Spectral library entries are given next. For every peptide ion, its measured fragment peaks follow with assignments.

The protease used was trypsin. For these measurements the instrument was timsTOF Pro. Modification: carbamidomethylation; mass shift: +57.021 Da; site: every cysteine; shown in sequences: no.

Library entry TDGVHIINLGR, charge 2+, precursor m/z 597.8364
| 217.087 | 21 |
| 223.146 | 14 |
| 228.135 | 19 | internal IN
| 251.154 | 50 |
| 274.106 | 185 | b3
| 294.155 | 35 | internal GVH
| 327.165 | 38 |
| 328.190 | 18 |
| 328.198 | 18 | y3-NH3
| 341.221 | 24 | internal IIN
| 345.178 | 41 | a4
| 345.227 | 44 | y3
| 364.237 | 68 | internal HII
| 373.172 | 32 | b4
| 373.185 | 16 |
| 381.188 | 15 |
| 425.215 | 18 |
| 441.272 | 15 |
| 459.270 | 237 | y4
| 465.208 | 25 |
| 470.235 | 21 |
| 482.237 | 96 | a5
| 492.223 | 52 | b5-H2O
| 510.232 | 258 | b5
| 520.326 | 26 |
| 522.273 | 17 |
| 555.328 | 18 | y5-NH3
| 572.310 | 29 |
| 572.350 | 771 | y5
| 583.321 | 39 |
| 588.829 | 101 | precursor-H2O++
| 591.361 | 16 |
| 595.319 | 51 | a6
| 605.300 | 25 | b6-H2O
| 623.315 | 104 | b6
| 634.376 | 22 |
| 659.345 | 18 |
| 668.408 | 41 | y6-NH3
| 685.401 | 25 |
| 685.436 | 779 | y6
| 686.460 | 21 |
| 695.418 | 17 |
| 708.407 | 15 | a7
| 736.400 | 36 | b7
| 742.386 | 19 |
| 794.444 | 31 |
| 805.469 | 70 | y7-NH3
| 822.458 | 67 |
| 822.495 | 1000 | y7
| 822.524 | 21 |
| 832.485 | 13 |
| 843.467 | 17 |
| 850.442 | 42 | b8
| 920.554 | 36 |
| 943.558 | 20 |
| 963.521 | 13 | b9
| 967.507 | 14 |
| 978.586 | 242 | y9
| 1075.592 | 16 | y10-H2O
| 1093.610 | 103 | y10
| 1150.634 | 38 |
| 1159.606 | 20 |
| 1194.661 | 630 | precursor
| 1198.702 | 22 |
Chance of being right: 0.99

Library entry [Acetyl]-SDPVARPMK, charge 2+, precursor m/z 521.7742
| 227.070 | 15 | b2-H2O
| 327.213 | 18 | internal VAR
| 342.131 | 29 | b3
| 375.205 | 49 | y3
| 424.266 | 38 | internal PVAR
| 441.199 | 12 | b4
| 457.289 | 15 |
| 474.250 | 47 |
| 513.299 | 13 | y4-H2O
| 514.282 | 15 | y4-NH3
| 527.313 | 13 |
| 531.307 | 87 | y4
| 539.292 | 18 |
| 558.335 | 21 |
| 573.317 | 60 |
| 584.320 | 63 |
| 602.344 | 597 | y5
| 624.367 | 41 |
| 640.341 | 10 | a6
| 644.372 | 12 |
| 652.359 | 57 | internal PVARPM
| 668.338 | 53 | b6
| 670.370 | 72 |
| 682.335 | 13 |
| 683.390 | 59 |
| 701.350 | 10 |
| 701.413 | 534 | y6
| 711.396 | 15 |
| 728.444 | 26 |
| 739.390 | 15 |
| 767.383 | 19 |
| 780.444 | 94 |
| 781.413 | 12 |
| 785.403 | 10 |
| 798.432 | 32 |
| 798.467 | 1000 | y7
| 798.587 | 13 |
| 825.496 | 42 |
| 844.454 | 20 |
| 868.435 | 25 | a8
| 895.483 | 19 | y8-H2O
| 896.429 | 31 | b8
| 913.497 | 136 | y8
| 923.480 | 11 |
| 1006.510 | 11 |
| 1024.527 | 15 |
| 1042.464 | 12 |
| 1042.538 | 149 | precursor
Chance of being right: 0.99

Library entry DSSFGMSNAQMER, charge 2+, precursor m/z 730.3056
| 207.120 | 52 |
| 254.082 | 80 |
| 272.095 | 174 |
| 287.105 | 44 |
| 290.101 | 65 | b3
| 358.213 | 50 |
| 391.166 | 89 |
| 409.175 | 80 |
| 419.159 | 93 | b4-H2O
| 435.205 | 137 | y3
| 459.155 | 38 |
| 461.169 | 38 |
| 465.195 | 38 |
| 466.191 | 43 |
| 471.345 | 50 |
| 472.279 | 42 |
| 475.179 | 118 |
| 483.712 | 49 | y8++
| 494.188 | 108 | b5
| 504.215 | 41 |
| 510.196 | 41 |
| 512.225 | 94 | y9++
| 532.209 | 61 |
| 538.203 | 61 |
| 549.232 | 141 |
| 563.264 | 212 | y4
| 625.228 | 114 | b6
| 627.304 | 44 |
| 634.301 | 267 | y5
| 657.351 | 45 |
| 662.325 | 39 |
| 675.288 | 40 |
| 677.311 | 40 |
| 695.261 | 47 |
| 711.291 | 91 |
| 712.264 | 82 | b7
| 721.302 | 64 | precursor-H2O++
| 721.887 | 68 |
| 748.343 | 453 | y6
| 817.372 | 37 | y7-H2O
| 835.376 | 896 | y7
| 837.396 | 58 |
| 879.322 | 48 | b9-H2O
| 941.518 | 134 |
| 966.381 | 42 |
| 966.420 | 413 | y8
| 983.561 | 45 |
| 989.476 | 46 |
| 1005.428 | 47 | y9-H2O
| 1006.409 | 43 | y9-NH3
| 1023.440 | 1000 | y9
| 1152.490 | 58 | y10-H2O
| 1170.511 | 296 | y10
| 1198.613 | 56 |
| 1240.531 | 51 | y11-NH3
| 1257.538 | 137 | y11
| 1257.732 | 50 |
| 1339.564 | 43 |
| 1353.555 | 63 |
| 1423.587 | 93 |
| 1442.607 | 150 |
| 1458.741 | 144 |
| 1458.809 | 196 |
| 1459.536 | 81 |
Chance of being right: 0.99